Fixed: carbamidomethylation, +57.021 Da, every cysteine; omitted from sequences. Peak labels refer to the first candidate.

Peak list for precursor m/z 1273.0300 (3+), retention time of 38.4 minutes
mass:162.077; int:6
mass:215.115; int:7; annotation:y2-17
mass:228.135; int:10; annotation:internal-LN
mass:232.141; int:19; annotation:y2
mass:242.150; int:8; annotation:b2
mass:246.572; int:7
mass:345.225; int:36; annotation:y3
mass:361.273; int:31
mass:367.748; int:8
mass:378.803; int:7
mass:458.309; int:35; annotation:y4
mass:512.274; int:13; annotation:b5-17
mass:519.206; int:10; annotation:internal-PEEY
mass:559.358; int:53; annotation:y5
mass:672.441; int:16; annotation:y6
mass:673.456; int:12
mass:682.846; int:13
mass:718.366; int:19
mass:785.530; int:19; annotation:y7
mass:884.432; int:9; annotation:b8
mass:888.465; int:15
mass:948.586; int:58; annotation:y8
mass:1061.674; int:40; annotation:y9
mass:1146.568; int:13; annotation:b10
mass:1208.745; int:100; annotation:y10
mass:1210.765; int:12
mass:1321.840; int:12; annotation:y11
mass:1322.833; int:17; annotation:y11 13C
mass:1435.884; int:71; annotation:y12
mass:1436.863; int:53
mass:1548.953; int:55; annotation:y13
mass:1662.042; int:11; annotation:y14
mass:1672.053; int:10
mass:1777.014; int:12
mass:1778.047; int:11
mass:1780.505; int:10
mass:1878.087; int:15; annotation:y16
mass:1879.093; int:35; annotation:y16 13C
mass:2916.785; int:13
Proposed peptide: QLSLSPEEYVFAALNLYTDIINIFLYILTIIGR at M+1 - 40%; else QLSLSPEEYVFAALN(deam)LYTDIINIFLYILTIIGR - 25%; else QLSLSPEEYVFAALNLYTDIIN(deam)IFLYILTIIGR - 20%
Source protein: Protein lifeguard 1 (GRINA, Q7Z429)
Taxon: Homo sapiens

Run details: Material from Homo sapiens was analysed. Virotrap traps protein complexes inside HIV-1 GAG-based virus-like particles released from HEK293T cells, avoiding cell lysis. Particles were purified and analysed by LC-MS/MS for several GAG-bait fusions (A20 with and without TNF, FADD, MYD88, NEMO, RNF41, TANK) against 19 unrelated control experiments. Small-molecule targets were also trapped using a GAG-eDHFR bait with methotrexate-linked simvastatin, tamoxifen or reversine versus DMSO. Sample details: strain: HEK293T; material: virus-like particles; genotype: GAG-unrelated bait (control). The protease here was trypsin. The data were collected using HCD fragmentation.